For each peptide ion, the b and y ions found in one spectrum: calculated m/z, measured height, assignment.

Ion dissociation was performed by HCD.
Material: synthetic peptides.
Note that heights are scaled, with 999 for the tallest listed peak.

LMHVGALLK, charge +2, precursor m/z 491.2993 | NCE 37
147.113	999	y1
245.132	150	b2
260.197	549	y2
369.237	769	y7++
373.281	100	y3
382.191	819	b3
434.757	140	y8++
444.318	40	y4
481.259	60	b4
501.340	639	y5
538.281	120	b5
600.408	669	y6
609.318	719	b6
722.402	250	b7
737.467	490	y7
868.507	60	y8

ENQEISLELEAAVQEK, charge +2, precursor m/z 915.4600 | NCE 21
147.113	40	y1
244.093	40	b2
276.155	80	y2
372.151	100	b3
404.214	280	y3
501.194	280	b4
503.282	180	y4
574.320	180	y5
614.278	320	b5
645.357	220	y6
701.310	80	b6
774.399	320	y7
793.917	140	y14++
814.394	80	b7
887.483	320	y8
943.437	80	b8
1016.526	460	y9
1056.521	80	b9
1129.610	260	y10
1185.563	60	b10
1216.642	999	y11
1256.600	60	b11
1327.638	80	b12
1329.726	280	y12
1426.706	80	b13
1458.769	140	y13

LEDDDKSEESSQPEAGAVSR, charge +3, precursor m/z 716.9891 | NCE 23
243.134	30	b2
393.709	240	y8++
457.738	10	y9++
489.278	30	y5
560.315	20	y6
574.733	20	b10++
618.249	20	b11++
682.278	150	b12++
689.358	20	y7
717.329	999	y14++
786.410	310	y8
795.326	20	b14++
830.845	20	b15++
932.384	10	b8
953.917	40	y18++
1061.427	10	b9
1235.491	20	b11
1363.550	70	b12